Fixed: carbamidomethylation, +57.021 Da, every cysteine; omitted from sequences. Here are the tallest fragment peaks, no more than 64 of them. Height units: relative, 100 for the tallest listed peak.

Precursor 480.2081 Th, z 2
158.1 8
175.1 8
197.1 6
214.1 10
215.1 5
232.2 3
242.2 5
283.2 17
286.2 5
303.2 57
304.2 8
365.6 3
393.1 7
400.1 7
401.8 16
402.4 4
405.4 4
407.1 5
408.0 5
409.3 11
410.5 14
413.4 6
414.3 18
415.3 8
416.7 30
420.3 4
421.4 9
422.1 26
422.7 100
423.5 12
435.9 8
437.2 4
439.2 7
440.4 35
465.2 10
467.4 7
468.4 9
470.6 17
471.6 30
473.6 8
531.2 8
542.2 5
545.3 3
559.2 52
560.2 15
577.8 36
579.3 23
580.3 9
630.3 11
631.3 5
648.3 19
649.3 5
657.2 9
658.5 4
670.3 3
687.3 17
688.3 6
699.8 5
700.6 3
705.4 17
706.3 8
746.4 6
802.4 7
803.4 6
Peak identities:
- 175.1: y1+ +R
- 232.2: y2+ +G
- 303.2: y3+ +A
- 579.3: y5+ +FE
- 746.4: y6+ +S[+79.9663]
- 214.1: b2+ +RG
- 657.2: b5+ +S[+79.9663]FE
- 158.1: y1-NH3+
- 286.2: y3-NH3+
- 648.3: y6-H3PO4+
- 705.4: y7-H3PO4+
- 197.1: b2-NH3+
- 283.2: b3-H3PO4+
- 559.2: b5-H3PO4+
- 630.3: b6-H3PO4+
- 687.3: b7-H3PO4+
- 560.2: b5-H3PO4+ M+1
- 580.3: y5+ M+1
- 631.3: b6-H3PO4+ M+1
- 649.3: y6-H3PO4+ M+1
- 688.3: b7-H3PO4+ M+1
- 706.3: y7-H3PO4+ M+1
Ranking:
1. RGS[+79.9663]FEAGR (99%)
Chemical formula: C36H59N14O15P; Theoretical neutral mass: 958.4022 Da; Matched intensity: 38%; Backbone bonds with an ion: 5 of 7; Organism: Mus musculus; Stretches of unproven order: R1-G2, F4-E5

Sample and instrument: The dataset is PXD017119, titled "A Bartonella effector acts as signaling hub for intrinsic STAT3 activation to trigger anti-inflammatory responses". The origin of the sample is Mus musculus. Conditions of this sample: strain: JAWS II; extract: TiO2 phosphopeptide enrichment. The experiment used LTQ Orbitrap Elite as its mass spectrometer. Low-resolution MS/MS; allow 0.5 m/z on fragment masses.